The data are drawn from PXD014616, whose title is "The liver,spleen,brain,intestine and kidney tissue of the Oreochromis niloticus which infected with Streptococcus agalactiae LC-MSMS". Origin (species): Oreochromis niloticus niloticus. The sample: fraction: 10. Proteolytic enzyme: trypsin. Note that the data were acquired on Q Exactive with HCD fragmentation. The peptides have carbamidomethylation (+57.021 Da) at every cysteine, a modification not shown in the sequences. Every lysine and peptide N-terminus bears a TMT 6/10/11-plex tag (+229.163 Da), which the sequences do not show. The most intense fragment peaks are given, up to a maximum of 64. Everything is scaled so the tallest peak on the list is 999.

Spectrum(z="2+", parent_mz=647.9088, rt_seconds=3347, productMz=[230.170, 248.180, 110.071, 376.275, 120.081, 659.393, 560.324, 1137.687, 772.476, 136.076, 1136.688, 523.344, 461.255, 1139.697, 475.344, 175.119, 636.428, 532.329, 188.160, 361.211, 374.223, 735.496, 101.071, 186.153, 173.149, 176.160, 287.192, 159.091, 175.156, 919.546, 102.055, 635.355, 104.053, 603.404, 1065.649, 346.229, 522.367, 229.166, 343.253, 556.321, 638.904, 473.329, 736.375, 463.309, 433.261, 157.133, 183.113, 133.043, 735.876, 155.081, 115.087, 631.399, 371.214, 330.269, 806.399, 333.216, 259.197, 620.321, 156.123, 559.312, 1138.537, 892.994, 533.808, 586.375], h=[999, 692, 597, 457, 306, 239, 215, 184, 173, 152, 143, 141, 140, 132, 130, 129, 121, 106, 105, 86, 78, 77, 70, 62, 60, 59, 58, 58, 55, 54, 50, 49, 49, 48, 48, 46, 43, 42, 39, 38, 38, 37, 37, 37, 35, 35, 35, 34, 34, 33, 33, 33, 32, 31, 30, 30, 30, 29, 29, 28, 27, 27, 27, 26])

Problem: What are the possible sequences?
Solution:
- GSSVVLFK	very high

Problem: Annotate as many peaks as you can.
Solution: tag ion (230.17); y1 (376.28); imm. F (120.08); b5 (659.39); b4 (560.32); b6 (772.48); y2 (523.34); b3 (461.26); y3 (636.43); a4 (532.33); b2 (374.22); y4 (735.50); b1 (287.19); b7 (919.55); a2 (346.23); p-H2O++ (638.90); a3 (433.26); a5 (631.40); a1 (259.20)